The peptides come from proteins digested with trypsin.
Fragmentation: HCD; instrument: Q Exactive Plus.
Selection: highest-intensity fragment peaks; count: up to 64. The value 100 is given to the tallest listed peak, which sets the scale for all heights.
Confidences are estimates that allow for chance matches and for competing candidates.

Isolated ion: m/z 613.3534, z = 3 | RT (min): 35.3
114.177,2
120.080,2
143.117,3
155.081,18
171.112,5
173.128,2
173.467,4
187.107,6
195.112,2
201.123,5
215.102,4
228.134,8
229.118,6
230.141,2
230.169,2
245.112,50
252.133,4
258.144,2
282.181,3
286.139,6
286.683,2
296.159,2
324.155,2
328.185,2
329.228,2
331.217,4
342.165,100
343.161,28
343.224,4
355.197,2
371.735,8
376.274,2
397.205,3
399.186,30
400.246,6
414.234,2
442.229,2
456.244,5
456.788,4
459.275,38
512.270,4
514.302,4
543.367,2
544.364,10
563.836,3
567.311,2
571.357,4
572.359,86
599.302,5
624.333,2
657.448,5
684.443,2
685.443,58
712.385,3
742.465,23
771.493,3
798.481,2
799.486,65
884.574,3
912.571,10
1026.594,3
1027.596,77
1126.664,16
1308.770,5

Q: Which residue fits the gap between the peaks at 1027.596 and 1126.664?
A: They sit 99.068 apart, and that matches valine (V) (residue mass 99.068).

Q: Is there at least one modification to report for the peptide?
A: Modified: yes (a TMT 6/10/11-plex tag on the N-terminus).

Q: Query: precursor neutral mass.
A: Applying (m/z − 1.00728) × 3 yields 1837.038 Da.

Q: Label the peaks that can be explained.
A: {"y2 +PE": 245.112, "y3 +P": 342.165, "y4 +G": 399.186, "y5 +L": 512.270, "y6 +S": 599.302, "y7 +L": 712.385, "b1 +[TMT6plex]-T": 331.217, "b2 +Q": 459.275, "b3 +L": 572.359, "b4 +I": 685.443, "b5 +G": 742.465, "b6 +G": 799.486, "b7 +L": 912.571, "b8 +D": 1027.596, "b9 +V": 1126.664, "y3-H2O": 324.155, "b11-H2O": 1308.770, "a3": 544.364, "a4": 657.448, "a6": 771.493, "a7": 884.574, "internal IG-CO": 143.117, "internal GP": 155.081, "internal IG": 171.112, "internal LS-CO": 173.128, "internal DV-CO": 187.107, "internal PP": 195.112, "internal LS": 201.123, "internal DV": 215.102, "internal IGG": 228.134, "internal LD": 229.118, "internal GPP": 252.133, "internal SLG": 258.144, "internal GLD": 286.139, "internal LDV": 328.185, "internal GGLD": 343.161, "internal SLGP": 355.197, "whole tag": 230.169}

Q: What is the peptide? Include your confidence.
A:
1. [TMT6plex]-TQLIGGLDVLSLGPPE: 99%

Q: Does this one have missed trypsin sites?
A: Missed cleavages: none.

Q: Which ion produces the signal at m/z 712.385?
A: Ion y7 is the peak at m/z 712.385: the last 7 residues (LSLGPPE), charge 1+.

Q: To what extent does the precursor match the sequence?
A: The m/z calculates to 613.3539, so the error is -0.9 ppm.

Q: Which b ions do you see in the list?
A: b1, b2, b3, b4, b5, b6, b7, b8 and b9.